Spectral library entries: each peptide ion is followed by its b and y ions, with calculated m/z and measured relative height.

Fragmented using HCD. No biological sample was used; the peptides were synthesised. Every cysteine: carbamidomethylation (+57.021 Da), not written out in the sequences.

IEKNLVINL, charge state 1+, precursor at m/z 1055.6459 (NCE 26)
371.23 5 b3+
485.27 15 b4+
598.36 30 b5+
685.42 3 y6+
697.42 98 b6+
810.51 100 b7+
813.52 16 y7+
924.55 33 b8+
942.56 6 y8+

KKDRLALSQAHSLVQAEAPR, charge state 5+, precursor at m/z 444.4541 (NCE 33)
129.10 67 b2++
136.59 9 y2++
172.11 3 y3++
175.12 67 y1+
264.67 2 b4++
272.17 56 y2+
343.21 73 y3+
413.27 3 b7++
416.91 40 b11+++
445.92 100 b12+++
456.78 2 b8++
472.25 51 y4+
483.62 28 b13+++
516.64 17 b14+++
520.81 5 b9++
528.33 2 b4+
543.29 41 y5+
554.30 3 y10++
556.33 18 b10++
559.32 7 b15+++
616.35 3 y17+++
624.86 11 b11++
668.38 20 b12++
671.35 2 y6+
724.92 17 b13++
774.45 12 b14++
838.48 4 b15++

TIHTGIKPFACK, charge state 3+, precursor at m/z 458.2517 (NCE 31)
147.11 22 y1+
215.14 14 b2+
307.14 28 y2+
311.65 78 y5++
352.20 24 b3+
375.70 7 y6++
378.18 34 y3+
424.75 2 b8++
453.25 6 b4+
460.75 10 y8++
510.27 20 b5+
511.28 41 y9++
525.25 33 y4+
579.81 58 y10++
613.82 2 b11++
622.30 100 y5+
636.35 3 y11++
750.40 10 y6+
863.48 2 y7+
920.50 13 y8+
1021.55 10 y9+

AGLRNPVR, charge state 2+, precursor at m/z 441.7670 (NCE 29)
129.07 5 b2+
175.12 100 y1+
242.15 1 b3+
256.65 1 b5++
274.19 2 y2+
305.18 9 b6++
371.24 25 y3+
377.74 3 y6++
398.25 12 b4+
406.25 2 y7++
485.28 28 y4+
512.29 31 b5+
609.35 5 b6+
708.42 54 b7+

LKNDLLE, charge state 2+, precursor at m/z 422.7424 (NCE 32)
148.06 100 y1+
236.13 6 b4++
242.19 10 b2+
261.14 18 y2+
292.67 2 b5++
356.23 5 b3+
471.26 42 b4+
584.34 46 b5+
697.42 4 b6+
731.39 10 y6+

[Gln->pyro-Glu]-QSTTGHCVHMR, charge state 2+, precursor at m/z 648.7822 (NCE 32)
175.12 50 y1+
306.16 40 y2+
420.19 51 y6++
443.22 72 y3+
448.70 37 y7++
496.21 11 b9++
499.23 22 y8++
542.29 44 y4+
549.75 8 y9++
595.25 39 b6+
702.32 100 y5+
755.28 27 b7+
839.38 32 y6+
854.35 20 b8+
896.40 46 y7+
991.41 24 b9+
997.45 8 y8+
1122.45 9 b10+

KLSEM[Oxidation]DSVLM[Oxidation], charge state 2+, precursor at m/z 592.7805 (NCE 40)
166.05 100 y1+
242.19 4 b2+
279.14 33 y2+
329.22 2 b3+
404.18 2 b7++
458.26 3 b4+
605.30 2 b5+
720.32 5 b6+
807.36 6 b7+
906.42 6 b8+

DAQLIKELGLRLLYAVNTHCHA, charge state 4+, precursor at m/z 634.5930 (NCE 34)
187.07 43 b2+
227.11 31 y2+
262.61 21 y4++
313.13 24 y5++
315.13 100 b3+
370.15 42 y6++
387.14 48 y3+
413.25 2 b11+++
419.68 25 y7++
428.21 67 b4+
455.20 5 y8++
524.20 42 y4+
536.74 3 y9++
541.30 22 b5+
566.67 1 b15+++
579.98 17 y15+++
619.37 11 b11++
622.99 13 y16+++
625.25 43 y5+
665.69 57 y17+++
675.91 16 b12++
703.39 29 y18+++
717.08 2 b19+++
732.45 34 b13++
739.29 74 y6+
741.08 19 y19+++
770.42 6 b20+++
783.77 9 y20+++
798.44 10 b7+
807.45 4 y21+++
812.92 14 y14++
813.98 34 b14++
838.36 11 y7+
849.50 61 b15++
869.46 13 y15++
899.04 14 b16++
909.40 6 y8+
911.52 3 b8+
933.99 24 y16++
956.06 9 b17++
998.03 11 y17++
1054.58 2 y18++
1072.46 3 y9+

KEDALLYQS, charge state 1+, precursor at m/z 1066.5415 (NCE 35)
234.11 12 y2+
258.14 32 b2+
373.17 36 b3+
397.17 9 y3+
444.21 31 b4+
510.26 1 y4+
557.29 100 b5+
670.38 83 b6+
694.38 1 y6+
833.44 42 b7+
961.50 13 b8+

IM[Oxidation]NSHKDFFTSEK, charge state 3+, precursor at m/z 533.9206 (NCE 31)
147.11 23 y1+
261.13 10 b2+
276.16 4 y2+
363.19 10 y3+
364.18 7 b6++
375.17 3 b3+
421.69 8 b7++
462.20 2 b4+
464.24 15 y4+
495.23 6 b8++
501.25 12 y8++
568.76 3 b9++
569.78 12 y9++
611.30 14 y5+
613.30 17 y10++
619.29 3 b10++
662.80 2 b11++
670.32 58 y11++
727.32 3 b12++
743.84 100 y12++
758.37 16 y6+
873.40 24 y7+
1001.49 9 y8+
1138.55 4 y9+

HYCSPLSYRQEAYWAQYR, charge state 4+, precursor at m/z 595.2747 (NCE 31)
175.12 9 y1+
269.14 3 y4++
301.13 25 b2+
323.13 4 b5++
338.18 13 y2+
362.18 6 y5++
423.18 2 b7++
461.16 4 b3+
466.24 37 y3+
537.28 100 y4+
548.19 29 b4+
582.77 2 b9++
614.61 2 b14+++
646.80 5 b10++
711.32 37 b11++
723.36 58 y5+
746.84 71 b12++
758.33 4 b6+
767.37 5 y11++
810.88 40 y12++
828.37 53 b13++
867.42 7 y13++
886.42 14 y6+
915.95 2 y14++
921.41 5 b14++
957.46 2 y7+

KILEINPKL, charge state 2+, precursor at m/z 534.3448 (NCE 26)
132.10 3 y1+
242.19 15 b2+
260.20 5 y2+
355.27 9 b3+
356.22 4 b6++
357.25 26 y3+
404.75 1 b7++
468.80 12 b8++
471.29 12 y4+
484.31 8 b4+
584.38 13 y5+
597.40 18 b5+
711.44 42 b6+
713.42 21 y6+
808.49 9 b7+
826.50 100 y7+
936.59 4 b8+
939.59 48 y8+